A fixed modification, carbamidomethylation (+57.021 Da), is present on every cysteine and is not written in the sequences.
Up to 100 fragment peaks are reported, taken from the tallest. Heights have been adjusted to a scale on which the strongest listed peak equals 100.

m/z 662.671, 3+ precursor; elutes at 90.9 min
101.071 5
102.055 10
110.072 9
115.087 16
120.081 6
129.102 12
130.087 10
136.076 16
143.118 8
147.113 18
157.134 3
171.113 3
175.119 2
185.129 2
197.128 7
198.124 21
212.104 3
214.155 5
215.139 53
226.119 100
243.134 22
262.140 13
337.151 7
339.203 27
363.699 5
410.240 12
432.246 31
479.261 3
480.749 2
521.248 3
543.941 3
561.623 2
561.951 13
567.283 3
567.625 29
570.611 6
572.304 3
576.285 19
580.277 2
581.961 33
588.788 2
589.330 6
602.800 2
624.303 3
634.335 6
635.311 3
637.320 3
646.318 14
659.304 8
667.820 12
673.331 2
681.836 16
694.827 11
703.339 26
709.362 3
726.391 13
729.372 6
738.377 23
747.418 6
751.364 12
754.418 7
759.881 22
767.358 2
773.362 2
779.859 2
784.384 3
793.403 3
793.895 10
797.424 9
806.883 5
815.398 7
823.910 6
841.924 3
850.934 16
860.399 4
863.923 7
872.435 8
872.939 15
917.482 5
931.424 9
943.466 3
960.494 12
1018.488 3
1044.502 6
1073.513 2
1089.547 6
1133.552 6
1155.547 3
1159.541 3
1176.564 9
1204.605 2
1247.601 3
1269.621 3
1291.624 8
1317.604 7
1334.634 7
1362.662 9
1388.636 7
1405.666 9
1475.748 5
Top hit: LEPQIASASEYAHR[Deamidated]GLDK (0.99)
Mods: citrullination on R14
Chemical formula: C86H136N24O30
Monoisotopic mass: 1984.9854 Da
Cleavages seen: 14 of 17
From protein: Perilipin-3 (PLIN3, O60664)
Residues: 85-102
Neutral mass: 1984.991 Da
Marked peaks: y1+ = 147.113; y2+ = 262.140; y4+ = 432.246; y5+ = 589.330; y6+ = 726.391; y6++ = 363.699; y7+ = 797.424; y8+ = 960.494; y8++ = 480.749; y10+ = 1176.564; y10++ = 588.788; y11+ = 1247.601; y11++ = 624.303; y12+ = 1334.634; y12++ = 667.820; y13+ = 1405.666; y13++ = 703.339; y14++ = 759.881; y15++ = 823.910; y16++ = 872.435; y16+++ = 581.961; b2+ = 243.134; y1-H2O+ = 129.102; y1-NH3+ = 130.087; y5-NH3+ = 572.304; y6-NH3+ = 709.362; y8-NH3+ = 943.466; y10-NH3+ = 1159.541; y10-NH3++ = 580.277; y12-NH3+ = 1317.604; y12-NH3++ = 659.304; y13-NH3+ = 1388.636; y13-NH3++ = 694.827; y14-NH3++ = 751.364; y15-NH3++ = 815.398; y16-NH3++ = 863.923; b8-NH3+ = 793.403; a2+ = 215.139; internal GL-CO = 143.118; internal IA-CO = 157.134; internal GL = 171.113; internal IA = 185.129; internal PQ-CO = 198.124; internal PQ = 226.119; internal PQI = 339.203; internal PQIA = 410.240; immonium Q = 101.071; immonium E = 102.055; immonium H = 110.072; immonium Y = 136.076; y16++ isotope = 872.939

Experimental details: Species of origin: Homo sapiens. Experimental condition: material: stimulated saliva; extract: LysC and trypsin digest; method: nano-LC C18 reversed phase, Q Exactive HF, top12 DDA HCD. Digestion was done with trypsin. The spectra were recorded with HCD fragmentation.